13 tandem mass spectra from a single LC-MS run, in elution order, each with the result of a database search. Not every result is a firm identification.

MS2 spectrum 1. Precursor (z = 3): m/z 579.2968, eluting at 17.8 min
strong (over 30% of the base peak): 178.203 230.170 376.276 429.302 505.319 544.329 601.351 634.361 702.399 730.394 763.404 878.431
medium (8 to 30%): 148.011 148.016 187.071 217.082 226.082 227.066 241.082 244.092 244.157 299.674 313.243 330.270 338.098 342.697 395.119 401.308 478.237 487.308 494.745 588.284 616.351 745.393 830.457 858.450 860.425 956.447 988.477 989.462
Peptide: K(tmt)ADGEQDEEEK(tmt)
Confidence in the match: 90%
Close rivals: (tmt)-KADGEQDEEEK(tmt) [5%]
Positional isomers that this scan does not fully resolve.
Ions assigned under the best match: {"int AD": 187.071, "tag ion": 230.170, "int QD": 244.092, "y2-H2O(2+)": 244.157, "a1": 330.270, "y1": 376.276, "a2": 401.308, "b2": 429.302, "b7-H2O(2+)": 478.237, "y2-H2O": 487.308, "y6-H2O(2+)": 494.745, "y2": 505.319, "b3": 544.329, "b4": 601.351, "y3-H2O": 616.351, "y3": 634.361, "a5": 702.399, "b5": 730.394, "y4-H2O": 745.393, "y4": 763.404, "a6": 830.457, "b6": 858.450, "y5-H2O": 860.425, "y5": 878.431, "b7-NH3": 956.447, "y6-H2O": 988.477, "y6-NH3": 989.462}

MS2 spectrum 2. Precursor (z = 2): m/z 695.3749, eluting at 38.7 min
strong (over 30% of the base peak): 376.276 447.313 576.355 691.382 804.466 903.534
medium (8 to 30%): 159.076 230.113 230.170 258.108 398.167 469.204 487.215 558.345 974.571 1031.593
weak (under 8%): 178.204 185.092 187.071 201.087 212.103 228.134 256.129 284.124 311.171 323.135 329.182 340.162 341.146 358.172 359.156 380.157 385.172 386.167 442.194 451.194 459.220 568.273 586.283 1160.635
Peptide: TGAEGAVLDEAK(tmt)
Confidence in the match: 99%
Ions assigned: {"b2": 159.076, "int EG": 187.071, "int AE": 201.087, "b3-H2O": 212.103, "int GAV": 228.134, "b3": 230.113, "tag ion": 230.170, "int GAE": 258.108, "b4-H2O": 341.146, "b4": 359.156, "y1": 376.276, "b5-H2O": 398.167, "y2": 447.313, "a6": 459.220, "b6-H2O": 469.204, "b6": 487.215, "y3-H2O": 558.345, "b7-H2O": 568.273, "y3": 576.355, "b7": 586.283, "y4": 691.382, "y5": 804.466, "y6": 903.534, "y7": 974.571, "y8": 1031.593, "y9": 1160.635}

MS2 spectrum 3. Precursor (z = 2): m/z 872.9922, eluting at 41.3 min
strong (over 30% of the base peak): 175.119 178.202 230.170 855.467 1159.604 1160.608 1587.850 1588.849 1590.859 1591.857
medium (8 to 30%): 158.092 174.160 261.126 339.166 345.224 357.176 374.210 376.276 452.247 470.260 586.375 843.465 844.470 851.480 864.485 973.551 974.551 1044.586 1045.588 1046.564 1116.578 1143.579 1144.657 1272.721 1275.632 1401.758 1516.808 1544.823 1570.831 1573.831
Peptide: (tmt)-KLDNTTAAVQELGR
Confidence in the match: 80%
Close rivals: another sequence or form [20%]
Ions assigned: {"y1-NH3": 158.092, "y1": 175.119, "tag ion": 230.170, "y3": 345.224, "b3": 586.375, "y8": 843.465, "y8 isotope": 844.470, "parent-NH3(2+)": 864.485, "b7": 973.551, "b7 isotope": 974.551, "b8": 1044.586, "y11": 1159.604}

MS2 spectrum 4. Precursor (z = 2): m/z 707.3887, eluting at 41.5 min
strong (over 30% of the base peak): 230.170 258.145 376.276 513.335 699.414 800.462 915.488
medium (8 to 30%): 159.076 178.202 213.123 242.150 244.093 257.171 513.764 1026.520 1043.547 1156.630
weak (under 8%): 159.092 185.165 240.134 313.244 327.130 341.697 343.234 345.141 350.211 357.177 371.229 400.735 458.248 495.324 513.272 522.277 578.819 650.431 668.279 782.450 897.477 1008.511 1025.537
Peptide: TGVIQDTWHK(tmt)
Confidence in the match: 99%
Ions assigned: {"b2": 159.076, "imm. W": 159.092, "tag ion": 230.170, "b3-H2O": 240.134, "int IQ": 242.150, "int QD": 244.093, "b3": 258.145, "int QDT-H2O": 327.130, "a4": 343.234, "int QDT": 345.141, "int IQD": 357.177, "b4": 371.229, "y1": 376.276, "y5(2+)": 458.248, "y2-H2O": 495.324, "y6-H2O(2+)": 513.272, "y2": 513.335, "y6-NH3(2+)": 513.764, "y6(2+)": 522.277, "y7(2+)": 578.819, "y3": 699.414, "y4-H2O": 782.450, "y4": 800.462, "y5-H2O": 897.477, "y5": 915.488, "y6-H2O": 1025.537, "y6-NH3": 1026.520, "y6": 1043.547, "y7": 1156.630}

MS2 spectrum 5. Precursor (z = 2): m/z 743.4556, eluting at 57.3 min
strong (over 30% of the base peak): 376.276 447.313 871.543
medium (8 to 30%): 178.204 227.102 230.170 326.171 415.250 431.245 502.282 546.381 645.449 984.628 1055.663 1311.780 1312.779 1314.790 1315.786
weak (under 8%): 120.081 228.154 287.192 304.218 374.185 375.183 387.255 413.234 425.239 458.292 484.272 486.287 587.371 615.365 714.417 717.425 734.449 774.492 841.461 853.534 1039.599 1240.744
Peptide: no peptide assigned

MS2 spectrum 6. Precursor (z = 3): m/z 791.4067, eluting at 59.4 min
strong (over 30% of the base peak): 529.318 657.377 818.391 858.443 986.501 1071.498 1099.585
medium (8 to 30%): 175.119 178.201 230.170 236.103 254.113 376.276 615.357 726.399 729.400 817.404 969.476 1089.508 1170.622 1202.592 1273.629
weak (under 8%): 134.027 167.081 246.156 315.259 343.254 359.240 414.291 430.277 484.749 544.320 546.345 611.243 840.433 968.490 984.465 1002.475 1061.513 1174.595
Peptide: (tmt)-IADQ(deam)C(cam)PSSLAIQENANALAR
Confidence in the match: 60%
Close rivals: another sequence or form [40%]
Ions assigned: {"y1": 175.119, "tag ion": 230.170, "y2": 246.156, "a1": 315.259, "b1": 343.254, "y3": 359.240, "b2": 414.291, "y4": 430.277, "y9-H2O(2+)": 484.749, "b3": 529.318, "y5": 544.320, "y6": 615.357, "y7": 729.400, "b5": 818.391, "y8-H2O": 840.433, "y8": 858.443, "y9-H2O": 968.490, "y9-NH3": 969.476, "b7-H2O": 984.465, "y9": 986.501, "b7": 1002.475, "a8": 1061.513, "b8-H2O": 1071.498, "b8": 1089.508, "y10": 1099.585, "y11": 1170.622, "a9": 1174.595, "b9": 1202.592, "b10": 1273.629}

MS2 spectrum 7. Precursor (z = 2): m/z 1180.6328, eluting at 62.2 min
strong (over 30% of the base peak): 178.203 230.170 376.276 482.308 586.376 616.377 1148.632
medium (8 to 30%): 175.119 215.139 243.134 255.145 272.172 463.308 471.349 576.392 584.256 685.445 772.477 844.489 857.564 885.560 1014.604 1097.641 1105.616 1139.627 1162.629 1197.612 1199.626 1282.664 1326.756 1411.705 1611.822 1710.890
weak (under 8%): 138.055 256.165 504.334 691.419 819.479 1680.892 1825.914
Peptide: K(tmt)LDVSIEM(ox)PEELDISQLR
Confidence in the match: 70%
Close rivals: (tmt)-KLDVSIEM(ox)PEELDISQLR [30%]
Positional isomers that this scan does not fully resolve.
Ions assigned under the best match: {"y1": 175.119, "tag ion": 230.170, "b2": 471.349, "int PEELD": 584.256, "b3": 586.376, "y5": 616.377, "b4": 685.445, "b5": 772.477, "y7": 844.489, "a6": 857.564, "b6": 885.560, "b7": 1014.604, "b8-CH4SO": 1097.641, "parent-CH4SO(2+)": 1148.632, "y10": 1199.626, "y11-CH4SO": 1282.664, "y12-CH4SO": 1411.705, "y14-CH4SO": 1611.822, "b13-CH4SO": 1680.892, "y15-CH4SO": 1710.890, "y16-CH4SO": 1825.914}

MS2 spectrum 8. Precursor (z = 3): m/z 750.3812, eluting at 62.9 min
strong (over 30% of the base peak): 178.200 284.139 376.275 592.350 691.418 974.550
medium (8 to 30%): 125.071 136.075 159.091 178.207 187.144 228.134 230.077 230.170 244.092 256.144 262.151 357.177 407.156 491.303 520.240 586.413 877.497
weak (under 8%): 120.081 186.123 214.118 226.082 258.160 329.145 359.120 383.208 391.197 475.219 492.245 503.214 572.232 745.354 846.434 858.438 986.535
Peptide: INEYINVDNEAPWVTDK(tmt)
Confidence in the match: 99%
Ions assigned: {"imm. Y": 136.075, "imm. W": 159.091, "int NV-CO": 186.123, "int NV": 214.118, "int NE-H2O": 226.082, "b2": 228.134, "int DN": 230.077, "tag ion": 230.170, "int NE": 244.092, "int PW-CO": 256.144, "int PW": 284.139, "int NVD": 329.145, "b3": 357.177, "int DNE": 359.120, "y1": 376.275, "int PWV": 383.208, "int YIN": 391.197, "int NEY": 407.156, "y2": 491.303, "a4": 492.245, "b4-NH3": 503.214, "b4": 520.240, "y3": 592.350, "y4": 691.418, "b7": 846.434, "y5": 877.497, "y6": 974.550}

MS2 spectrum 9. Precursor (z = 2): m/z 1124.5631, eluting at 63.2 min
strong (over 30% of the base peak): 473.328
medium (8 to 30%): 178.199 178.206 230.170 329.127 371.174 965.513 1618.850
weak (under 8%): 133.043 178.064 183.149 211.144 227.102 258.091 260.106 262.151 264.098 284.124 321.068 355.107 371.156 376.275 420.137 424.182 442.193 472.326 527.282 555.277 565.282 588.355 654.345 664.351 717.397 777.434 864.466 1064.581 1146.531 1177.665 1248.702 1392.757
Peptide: VC(cam)C(cam)PLPEGSALVTFEDPK(tmt)
Confidence in the match: 99%
Ions assigned: {"imm. C(cam)": 133.043, "int PL-CO": 183.149, "int PL": 211.144, "int PE": 227.102, "tag ion": 230.170, "int C(cam)P": 258.091, "b2": 260.106, "int PEG": 284.124, "int C(cam)C(cam)": 321.068, "int PEGS": 371.156, "int C(cam)PL": 371.174, "y1": 376.275, "b3": 420.137, "int PEGSA": 442.193, "y2": 473.328, "int PEGSAL": 555.277, "y3": 588.355, "y4": 717.397, "y5": 864.466, "y6": 965.513, "y7": 1064.581, "y8": 1177.665, "y9": 1248.702, "y11": 1392.757, "y13": 1618.850}

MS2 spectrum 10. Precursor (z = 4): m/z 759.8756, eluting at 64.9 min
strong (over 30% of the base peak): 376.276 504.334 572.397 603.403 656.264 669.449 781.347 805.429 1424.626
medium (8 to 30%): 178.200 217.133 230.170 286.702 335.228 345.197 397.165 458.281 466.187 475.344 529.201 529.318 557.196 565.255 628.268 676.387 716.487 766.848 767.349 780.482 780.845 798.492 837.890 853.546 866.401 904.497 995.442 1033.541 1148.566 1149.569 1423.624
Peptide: C(cam)VHC(cam)VPLEPFDEDYLNHLEPPVK(tmt)
Confidence in the match: 90%
Ions assigned: {"tag ion": 230.170, "y3(2+)": 286.702, "y4(2+)": 335.228, "y1": 376.276, "b3": 397.165, "y2": 475.344, "a4": 529.201, "b4": 557.196, "y3": 572.397, "a5": 628.268, "b5": 656.264, "y4": 669.449, "y5-H2O": 780.482, "y5": 798.492, "b7": 866.401, "b8": 995.442}

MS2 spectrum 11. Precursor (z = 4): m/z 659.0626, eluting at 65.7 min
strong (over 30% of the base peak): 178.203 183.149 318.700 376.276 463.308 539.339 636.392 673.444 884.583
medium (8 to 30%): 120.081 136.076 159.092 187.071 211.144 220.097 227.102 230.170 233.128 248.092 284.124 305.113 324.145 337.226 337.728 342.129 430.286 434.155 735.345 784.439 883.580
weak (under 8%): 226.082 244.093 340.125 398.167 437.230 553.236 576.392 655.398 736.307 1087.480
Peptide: ENNNVNYDWIHWAPEDPYK(tmt)
Confidence in the match: 60%
Close rivals: another sequence or form [40%]
Ions assigned: {"imm. Y": 136.076, "imm. W": 159.092, "b2-H2O": 226.082, "tag ion": 230.170, "b2": 244.093, "y3(2+)": 318.700, "b3-H2O": 340.125, "int PED": 342.129, "y1": 376.276, "int WIH": 437.230, "y2": 539.339, "b5-H2O": 553.236, "y3": 636.392}

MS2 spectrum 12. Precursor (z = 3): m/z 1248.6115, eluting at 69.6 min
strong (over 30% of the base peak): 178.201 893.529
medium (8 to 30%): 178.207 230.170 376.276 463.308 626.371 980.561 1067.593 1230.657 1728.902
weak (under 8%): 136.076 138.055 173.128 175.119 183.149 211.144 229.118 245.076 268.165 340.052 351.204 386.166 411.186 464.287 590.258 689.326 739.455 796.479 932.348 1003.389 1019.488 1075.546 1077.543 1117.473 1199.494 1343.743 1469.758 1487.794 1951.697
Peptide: (tmt)-DQSEDEALELEGPLIM(ox)PGSGSIYSSPGLYSK(tmt)
Confidence in the match: 80%
Close rivals: another sequence or form [20%]
Ions assigned: {"imm. Y": 136.076, "int PL-CO": 183.149, "int PL": 211.144, "tag ion": 230.170, "int ED": 245.076, "int GPL": 268.165, "y1": 376.276, "int PGSGS": 386.166, "y2": 463.308, "y3": 626.371, "b4": 689.326, "y4": 739.455, "y5": 796.479, "y6": 893.529, "y7": 980.561, "y8": 1067.593, "y9": 1230.657, "y10": 1343.743, "y12": 1487.794, "y15": 1728.902}

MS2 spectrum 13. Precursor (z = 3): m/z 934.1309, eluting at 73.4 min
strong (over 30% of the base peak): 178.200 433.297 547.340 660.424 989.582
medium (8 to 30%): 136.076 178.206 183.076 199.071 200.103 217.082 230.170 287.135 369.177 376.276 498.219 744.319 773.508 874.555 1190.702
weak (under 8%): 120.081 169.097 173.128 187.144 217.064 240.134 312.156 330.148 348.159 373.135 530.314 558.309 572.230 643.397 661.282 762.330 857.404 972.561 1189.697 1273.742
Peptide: AQSSSEPAAEEYTLM(ox)SIDTIINGK(tmt)
Confidence in the match: 85%
Close rivals: another sequence or form [15%]
Ions assigned: {"imm. Y": 136.076, "int PA": 169.097, "b2-NH3": 183.076, "int SE-H2O": 199.071, "b2": 200.103, "int SE": 217.082, "tag ion": 230.170, "int PAA": 240.134, "b3": 287.135, "int LM(ox)S-H2O": 330.148, "int LM(ox)S": 348.159, "int EPAA": 369.177, "y1": 376.276, "y2": 433.297, "int PAAEE": 498.219, "y3-NH3": 530.314, "y3": 547.340, "b6-H2O": 572.230, "y4-NH3": 643.397, "y4": 660.424, "int PAAEEY": 661.282, "y5": 773.508, "y6": 874.555, "y7-NH3": 972.561, "y7": 989.582, "y9": 1189.697, "y9 isotope": 1190.702}

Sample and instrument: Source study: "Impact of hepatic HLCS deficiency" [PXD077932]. The sample is from Mus musculus. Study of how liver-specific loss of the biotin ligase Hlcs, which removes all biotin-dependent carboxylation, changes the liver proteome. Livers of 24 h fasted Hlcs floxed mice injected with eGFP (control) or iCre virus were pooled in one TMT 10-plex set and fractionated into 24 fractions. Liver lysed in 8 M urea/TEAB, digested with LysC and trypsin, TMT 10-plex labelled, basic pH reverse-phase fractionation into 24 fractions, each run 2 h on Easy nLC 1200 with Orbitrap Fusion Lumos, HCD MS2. Experimental condition: run type: fraction series; material: liver; genotype: Hlcs floxed; time: 24 h fasted; tmt mix: eGFP-injected control and iCre-injected Hlcs liver knockout; fraction: 17. The sample was digested using trypsin. For these measurements the instrument was Orbitrap Fusion Lumos and fragmentation was done by HCD.